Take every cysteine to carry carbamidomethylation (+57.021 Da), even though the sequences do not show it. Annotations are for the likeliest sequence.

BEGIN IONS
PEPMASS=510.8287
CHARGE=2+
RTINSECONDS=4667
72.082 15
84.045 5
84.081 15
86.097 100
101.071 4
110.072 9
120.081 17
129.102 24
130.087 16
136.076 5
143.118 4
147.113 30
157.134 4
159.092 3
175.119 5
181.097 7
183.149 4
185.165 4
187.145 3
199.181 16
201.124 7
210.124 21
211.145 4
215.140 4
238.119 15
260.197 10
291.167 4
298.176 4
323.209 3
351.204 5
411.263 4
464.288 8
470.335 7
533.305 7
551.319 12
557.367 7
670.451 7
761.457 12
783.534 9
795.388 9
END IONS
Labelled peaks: 147.113: y1 +K; 260.197: y2 +I; 470.335: y4 +PL; 557.367: y5 +S; 670.451: y6 +I; 783.534: y7 +L; 238.119: b3 +GT(-h2o)P; 351.204: b4 +L; 464.288: b5 +I; 551.319: b6 +S; 761.457: b8 +PL; 129.102: y1-18; 130.087: y1-17; 533.305: b6-18; 210.124: a3; 323.209: a4; 181.097: T(-h2o)P internal; 183.149: PL-28 internal; 201.124: IS internal; 211.145: PL internal; 298.176: ISP internal; 411.263: PLIS internal; 84.081: immonium K-17; 86.097: immonium L/I
Putative peptide: GT(-h2o)PLISPLIK (confidence 85%)
Mods: dehydration on T2
Formula: C49H85N11O12
Calculated mass: 1019.6379 Da
Explained intensity: 75%
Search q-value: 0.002
Taxon: Homo sapiens
Neutral mass: 1019.643 Da

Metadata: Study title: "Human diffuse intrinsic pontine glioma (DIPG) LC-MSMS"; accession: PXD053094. The sample derives from Homo sapiens. Sample conditions: material: anti-Flag immunoprecipitate from whole-cell lysate; extract: Flag affinity pull-down, SDS-PAGE gel bands. Digestion of the proteins employed trypsin. The peptide ions were fragmented by HCD; the mass spectrometer was Q Exactive HF.